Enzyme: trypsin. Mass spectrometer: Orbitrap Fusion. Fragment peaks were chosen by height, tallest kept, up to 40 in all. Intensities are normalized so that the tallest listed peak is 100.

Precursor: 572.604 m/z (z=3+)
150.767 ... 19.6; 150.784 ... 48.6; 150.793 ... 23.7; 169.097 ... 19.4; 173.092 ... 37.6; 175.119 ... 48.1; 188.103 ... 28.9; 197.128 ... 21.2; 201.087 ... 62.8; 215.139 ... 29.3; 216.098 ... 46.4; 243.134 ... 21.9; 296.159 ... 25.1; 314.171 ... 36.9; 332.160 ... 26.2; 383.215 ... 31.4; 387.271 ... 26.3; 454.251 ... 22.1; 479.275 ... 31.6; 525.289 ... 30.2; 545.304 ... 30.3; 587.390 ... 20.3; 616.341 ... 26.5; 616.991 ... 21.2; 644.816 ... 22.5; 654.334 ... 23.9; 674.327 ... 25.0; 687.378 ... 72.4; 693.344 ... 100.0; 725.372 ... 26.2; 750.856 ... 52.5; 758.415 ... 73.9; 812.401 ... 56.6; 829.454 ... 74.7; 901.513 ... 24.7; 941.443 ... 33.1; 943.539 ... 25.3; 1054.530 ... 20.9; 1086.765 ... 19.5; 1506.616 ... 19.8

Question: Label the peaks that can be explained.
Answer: 175.119 [y1 +R], 383.215 [y3 +AH], 454.251 [y4 +A], 525.289 [y5 +A], 654.334 [y6 +E], 725.372 [y7 +A], 812.401 [y8 +S], 941.443 [y9 +E], 1054.530 [y10 +L], 644.816 [y12++ +AY], 693.344 [y13++ +P], 750.856 [y14++ +D], 216.098 [b2 +NT], 188.103 [a2], 332.160 [internal PAY]

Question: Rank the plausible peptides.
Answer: NTDPAYLESAEAAAHR (99%)

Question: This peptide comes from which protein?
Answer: Cilia- and flagella-associated protein 70 (CFAP70, A8ITV9), residues 635 to 650; the same sequence is also encoded elsewhere (other genes: 1).